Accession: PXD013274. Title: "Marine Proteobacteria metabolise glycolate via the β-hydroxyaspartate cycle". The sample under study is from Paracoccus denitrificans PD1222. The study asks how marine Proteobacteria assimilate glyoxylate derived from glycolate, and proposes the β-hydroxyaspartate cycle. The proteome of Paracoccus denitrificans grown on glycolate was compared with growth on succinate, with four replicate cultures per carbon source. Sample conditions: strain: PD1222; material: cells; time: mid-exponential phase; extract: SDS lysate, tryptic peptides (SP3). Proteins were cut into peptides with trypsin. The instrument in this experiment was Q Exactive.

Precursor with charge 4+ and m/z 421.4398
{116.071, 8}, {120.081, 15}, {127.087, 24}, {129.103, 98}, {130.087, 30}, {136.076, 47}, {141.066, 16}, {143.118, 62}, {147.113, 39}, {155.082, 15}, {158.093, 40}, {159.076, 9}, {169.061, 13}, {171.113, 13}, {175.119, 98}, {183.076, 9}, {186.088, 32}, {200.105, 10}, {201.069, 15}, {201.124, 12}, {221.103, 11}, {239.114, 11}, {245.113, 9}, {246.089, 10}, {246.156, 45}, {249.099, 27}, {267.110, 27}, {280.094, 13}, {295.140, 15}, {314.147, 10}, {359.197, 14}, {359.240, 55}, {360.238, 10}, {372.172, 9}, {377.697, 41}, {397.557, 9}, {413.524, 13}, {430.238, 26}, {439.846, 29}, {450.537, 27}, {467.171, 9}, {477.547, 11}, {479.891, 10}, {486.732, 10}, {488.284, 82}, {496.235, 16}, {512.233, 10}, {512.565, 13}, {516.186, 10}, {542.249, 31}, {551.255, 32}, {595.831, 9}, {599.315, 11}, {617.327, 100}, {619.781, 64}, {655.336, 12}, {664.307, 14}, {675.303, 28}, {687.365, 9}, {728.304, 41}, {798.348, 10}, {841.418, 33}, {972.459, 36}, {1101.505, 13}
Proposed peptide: MNAQHEMSHEEIAR (almost certain)
Modified residues: none; Calculated mass: 1681.7301 Da; Error: +0.0 ppm; Intensity explained: 53%; Protein match: DUF465 domain-containing protein (Pden_2203, A1B451); Location: 1-14; Protein's organism: Paracoccus denitrificans; Stretches of unproven order: M1-N2, A3-Q4
Labelled peaks:
y1	175.119
y2	246.156
y3	359.240
y4	488.284
y5	617.327
y6^2	377.697
y7	841.418
y8	972.459
y8^2	486.732
y9	1101.505
y9^2	551.255
y10^2	619.781
y10^3	413.524
y12^3	479.891
b2	246.089
y1-NH3	158.093
y5-H2O	599.315
y9-H2O^2	542.249
y11-NH3^2	675.303
internal NA	186.088
internal AQ	200.105
internal HE-CO	239.114
internal HE-H2O	249.099
internal HE	267.110
internal NAQ	314.147